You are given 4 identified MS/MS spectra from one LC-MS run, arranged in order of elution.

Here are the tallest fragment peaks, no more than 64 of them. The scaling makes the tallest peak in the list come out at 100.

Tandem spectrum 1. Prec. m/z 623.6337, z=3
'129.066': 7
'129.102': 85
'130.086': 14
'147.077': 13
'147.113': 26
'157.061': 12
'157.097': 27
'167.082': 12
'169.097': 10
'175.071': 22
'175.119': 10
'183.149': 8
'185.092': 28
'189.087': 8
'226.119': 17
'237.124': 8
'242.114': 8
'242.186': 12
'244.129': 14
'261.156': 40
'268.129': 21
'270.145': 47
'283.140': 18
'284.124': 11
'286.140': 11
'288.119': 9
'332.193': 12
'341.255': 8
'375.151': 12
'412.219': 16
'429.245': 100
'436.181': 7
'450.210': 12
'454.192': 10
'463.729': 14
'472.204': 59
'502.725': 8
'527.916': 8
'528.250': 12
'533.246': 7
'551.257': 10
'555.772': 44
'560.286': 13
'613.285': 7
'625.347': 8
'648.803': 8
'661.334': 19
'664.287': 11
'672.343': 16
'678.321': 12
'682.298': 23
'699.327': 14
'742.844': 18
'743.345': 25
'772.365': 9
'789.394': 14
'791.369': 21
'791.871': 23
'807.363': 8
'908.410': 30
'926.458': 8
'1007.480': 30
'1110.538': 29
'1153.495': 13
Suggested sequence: SSLPSTADPSHQTMPANK - 99%
Chemical formula: C77H125N23O29S
Explained intensity: 80%
Source protein: SPATS2-like protein (SPATS2L, Q9NUQ6)
What each peak is: [(129.102, "y1-H2O"), (130.086, "y1-NH3"), (147.077, "a2"), (147.113, "y1"), (157.061, "b2-H2O"), (157.097, "int. PS-CO"), (167.082, "int. PS-H2O"), (169.097, "int. PA"), (175.071, "b2"), (185.092, "int. PS"), (189.087, "int. ST"), (244.129, "y2-NH3"), (261.156, "y2"), (268.129, "int. PST-H2O"), (270.145, "b3-H2O"), (283.140, "int. PAN"), (284.124, "int. ADP"), (286.140, "int. PST"), (288.119, "int. TAD"), (332.193, "y3"), (375.151, "int. STAD"), (412.219, "y4-NH3"), (429.245, "y4"), (450.210, "int. PSHQ"), (463.729, "y8++"), (472.204, "int. PSTAD"), (527.916, "y15+++"), (528.250, "y15+++ iso1"), (551.257, "int. PSHQT"), (555.772, "y10++"), (560.286, "y5"), (613.285, "y11++"), (648.803, "y12++"), (661.334, "y6"), (682.298, "int. PSHQTM"), (699.327, "y13++"), (742.844, "y14++"), (743.345, "y14++ iso1"), (772.365, "y7-NH3"), (789.394, "y7"), (791.369, "y15++"), (791.871, "y15++ iso1"), (926.458, "y8"), (1110.538, "y10")]

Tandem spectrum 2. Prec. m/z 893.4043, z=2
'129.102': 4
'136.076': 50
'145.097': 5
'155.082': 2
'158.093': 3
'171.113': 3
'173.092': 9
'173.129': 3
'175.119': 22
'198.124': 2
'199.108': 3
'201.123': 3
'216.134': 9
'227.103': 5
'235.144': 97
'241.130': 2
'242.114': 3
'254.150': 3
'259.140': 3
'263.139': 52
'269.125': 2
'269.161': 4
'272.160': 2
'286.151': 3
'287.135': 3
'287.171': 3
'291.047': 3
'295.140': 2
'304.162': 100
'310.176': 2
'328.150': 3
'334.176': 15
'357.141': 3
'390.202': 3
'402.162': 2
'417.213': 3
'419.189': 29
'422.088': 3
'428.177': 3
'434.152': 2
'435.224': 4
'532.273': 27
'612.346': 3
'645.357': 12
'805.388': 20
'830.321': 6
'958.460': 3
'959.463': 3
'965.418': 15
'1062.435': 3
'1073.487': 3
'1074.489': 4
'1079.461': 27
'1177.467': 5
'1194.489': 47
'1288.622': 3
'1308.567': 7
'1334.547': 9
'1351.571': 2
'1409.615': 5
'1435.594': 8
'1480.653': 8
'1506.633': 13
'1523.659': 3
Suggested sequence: YVATR(cit)DNC(cam)C(cam)ILDER - 99%
Chemical formula: C72H116N22O27S2
Explained intensity: 85%
Source protein: Fibrinogen gamma chain (FGG, P02679)
What each peak is: [(136.076, "immonium Y"), (145.097, "int. AT-CO"), (155.082, "int. AT-H2O"), (158.093, "y1-NH3"), (171.113, "int. VA"), (173.092, "int. AT"), (175.119, "y1"), (235.144, "a2"), (241.130, "int. TR(cit)-H2O"), (254.150, "int. VAT-H2O"), (259.140, "int. TR(cit)"), (263.139, "b2"), (272.160, "int. VAT"), (286.151, "y2-H2O"), (287.135, "y2-NH3"), (304.162, "y2"), (334.176, "b3"), (402.162, "y3-NH3"), (417.213, "b4-H2O"), (419.189, "y3"), (434.152, "int. C(cam)C(cam)I"), (435.224, "b4"), (532.273, "y4"), (645.357, "y5"), (805.388, "y6"), (965.418, "y7"), (1062.435, "y8-NH3"), (1079.461, "y8"), (1177.467, "y9-NH3"), (1194.489, "y9"), (1334.547, "y10-NH3"), (1351.571, "y10"), (1435.594, "y11-NH3"), (1506.633, "y12-NH3"), (1523.659, "y12")]

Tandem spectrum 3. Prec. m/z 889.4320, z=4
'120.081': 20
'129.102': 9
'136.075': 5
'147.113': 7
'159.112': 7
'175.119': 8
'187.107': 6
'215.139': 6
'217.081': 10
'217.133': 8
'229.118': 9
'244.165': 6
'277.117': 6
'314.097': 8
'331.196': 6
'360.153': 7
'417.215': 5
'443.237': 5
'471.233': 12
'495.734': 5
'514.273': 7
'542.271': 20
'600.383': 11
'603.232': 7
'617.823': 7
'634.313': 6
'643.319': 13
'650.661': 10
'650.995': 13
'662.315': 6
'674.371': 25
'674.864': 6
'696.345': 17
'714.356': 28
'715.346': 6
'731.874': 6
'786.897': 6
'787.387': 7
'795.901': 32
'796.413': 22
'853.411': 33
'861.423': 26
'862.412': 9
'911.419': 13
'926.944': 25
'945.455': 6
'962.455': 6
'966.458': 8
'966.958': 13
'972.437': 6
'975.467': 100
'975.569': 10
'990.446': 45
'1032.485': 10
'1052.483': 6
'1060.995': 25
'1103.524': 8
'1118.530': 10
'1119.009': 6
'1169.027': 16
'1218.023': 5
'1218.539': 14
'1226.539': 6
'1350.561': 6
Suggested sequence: SVFHATAFELDTDGNPFDQDIYGREELRSPK - 99%
Chemical formula: C157H232N42O53
Explained intensity: 34%
Source protein: Serpin H1 (SERPINH1, P50454)
What each peak is: [(120.081, "immonium F"), (129.102, "y1-H2O"), (136.075, "immonium Y"), (147.113, "y1"), (159.112, "a2"), (187.107, "b2"), (244.165, "y2"), (331.196, "y3"), (360.153, "int. PFD"), (443.237, "a4"), (471.233, "b4"), (495.734, "b9++"), (514.273, "a5"), (542.271, "b5"), (600.383, "y5"), (617.823, "y10++"), (643.319, "b6"), (650.661, "y16+++"), (650.995, "y16+++ iso1"), (674.371, "y11++"), (696.345, "b7-H2O"), (714.356, "b7"), (861.423, "b8"), (1118.530, "y19++")]

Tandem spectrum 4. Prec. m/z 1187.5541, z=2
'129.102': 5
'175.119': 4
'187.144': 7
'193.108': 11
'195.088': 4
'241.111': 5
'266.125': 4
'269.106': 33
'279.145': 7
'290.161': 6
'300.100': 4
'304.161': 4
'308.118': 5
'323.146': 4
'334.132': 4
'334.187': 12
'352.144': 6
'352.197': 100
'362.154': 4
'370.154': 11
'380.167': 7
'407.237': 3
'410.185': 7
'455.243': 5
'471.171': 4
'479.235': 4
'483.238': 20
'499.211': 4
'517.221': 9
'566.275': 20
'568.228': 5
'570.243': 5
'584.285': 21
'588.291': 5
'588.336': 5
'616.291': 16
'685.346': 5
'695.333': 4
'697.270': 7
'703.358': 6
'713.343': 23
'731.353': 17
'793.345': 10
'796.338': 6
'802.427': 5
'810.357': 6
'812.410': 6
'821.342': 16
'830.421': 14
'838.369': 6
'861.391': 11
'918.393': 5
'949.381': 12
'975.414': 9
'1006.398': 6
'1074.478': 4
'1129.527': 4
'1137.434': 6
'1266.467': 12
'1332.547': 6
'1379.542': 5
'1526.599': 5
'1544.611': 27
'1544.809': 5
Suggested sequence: TIHMTFVPDEEVGGHQGMELF - 90%
Chemical formula: C105H156N26O33S2
Explained intensity: 58%
Source protein: Aminoacylase-1 (ACY1, Q03154)
What each peak is: [(187.144, "a2"), (195.088, "int. GH"), (241.111, "int. HM-CO"), (266.125, "int. HQ"), (269.106, "int. HM"), (323.146, "int. GHQ"), (334.187, "b3-H2O"), (352.144, "int. HMT-H2O"), (352.197, "b3"), (370.154, "int. HMT"), (380.167, "int. GGHQ"), (455.243, "a4"), (471.171, "int. PDEE"), (479.235, "int. MTFV"), (483.238, "b4"), (517.221, "int. HMTF"), (566.275, "b5-H2O"), (570.243, "int. PDEEV"), (584.285, "b5"), (703.358, "a6"), (713.343, "b6-H2O"), (731.353, "b6"), (802.427, "a7"), (812.410, "b7-H2O"), (830.421, "b7"), (861.391, "y7")]

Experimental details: The sample analysed here came from Homo sapiens. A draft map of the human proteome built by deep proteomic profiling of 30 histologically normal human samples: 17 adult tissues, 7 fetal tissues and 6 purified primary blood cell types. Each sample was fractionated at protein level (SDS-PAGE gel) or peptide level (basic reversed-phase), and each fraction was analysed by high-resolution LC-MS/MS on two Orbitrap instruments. Sample conditions: clinical group: histologically normal; time: fetal; material: liver; extract: basic reversed-phase peptide fractionation; method: basic reversed-phase fractionation, LTQ Orbitrap Elite; fraction: 35. Precursor fragmentation: HCD.